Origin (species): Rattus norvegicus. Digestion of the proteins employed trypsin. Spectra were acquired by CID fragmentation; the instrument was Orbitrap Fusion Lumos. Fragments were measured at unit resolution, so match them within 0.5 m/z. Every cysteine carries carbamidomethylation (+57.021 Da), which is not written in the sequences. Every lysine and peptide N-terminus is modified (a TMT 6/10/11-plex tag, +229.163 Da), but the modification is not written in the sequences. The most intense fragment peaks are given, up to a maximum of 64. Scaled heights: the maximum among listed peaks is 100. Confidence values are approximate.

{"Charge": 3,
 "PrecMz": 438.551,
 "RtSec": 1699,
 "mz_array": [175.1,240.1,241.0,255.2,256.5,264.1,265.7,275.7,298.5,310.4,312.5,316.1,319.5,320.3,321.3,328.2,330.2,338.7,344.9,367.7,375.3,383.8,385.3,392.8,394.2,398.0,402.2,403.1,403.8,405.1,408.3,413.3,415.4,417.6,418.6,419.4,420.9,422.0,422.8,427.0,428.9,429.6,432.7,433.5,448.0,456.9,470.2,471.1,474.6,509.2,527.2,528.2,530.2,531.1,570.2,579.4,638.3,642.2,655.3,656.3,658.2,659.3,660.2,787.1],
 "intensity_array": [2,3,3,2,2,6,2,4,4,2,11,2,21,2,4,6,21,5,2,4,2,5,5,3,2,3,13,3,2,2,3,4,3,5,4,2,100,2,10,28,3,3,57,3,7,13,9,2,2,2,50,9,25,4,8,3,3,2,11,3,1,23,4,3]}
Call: GDQEQGGTHR
P(correct): 99%
Explained intensity: 52%; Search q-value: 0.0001; Order not shown by the fragments: G1-D2, T8-H9
Identified fragments: y1 (175.1); y3 (413.3); y4 (470.2); y5 (527.2); y5^2 (264.1); y6 (655.3); y6^2 (328.2); y7^2 (392.8); y8^2 (456.9); b2 (402.2); b3 (530.2); b4 (659.3); b4^2 (330.2); b5^2 (394.2); b6^2 (422.8); b9^2 (570.2); precursor-18^3 (432.7); b2 isotope (403.1); y4 isotope (471.1); y5 isotope (528.2); b3 isotope (531.1); y6 isotope (656.3); b4 isotope (660.2)